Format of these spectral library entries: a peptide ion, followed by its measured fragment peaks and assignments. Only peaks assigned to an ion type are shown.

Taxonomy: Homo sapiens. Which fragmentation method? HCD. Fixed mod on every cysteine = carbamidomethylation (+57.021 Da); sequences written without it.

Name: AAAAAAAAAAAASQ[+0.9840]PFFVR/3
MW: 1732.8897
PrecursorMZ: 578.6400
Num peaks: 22
115.09 216 a2
120.08 183 imm(F)
143.08 546 b2
175.12 125 y1
214.12 730 b3
227.10 71 internal Q[+0.9840]P
257.16 160 y2-NH3
285.16 531 b4
328.20 139 a5
356.19 370 b5
427.23 279 b6
498.27 91 b7
512.27 283 y9^2+
547.79 284 y10^2+
569.31 109 b8
583.31 388 y11^2+
618.83 806 y12^2+
654.34 881 y13^2+
689.86 999 y14^2+
725.38 707 y15^2+
760.90 304 y16^2+
796.42 277 y17^2+
Reliability: 99%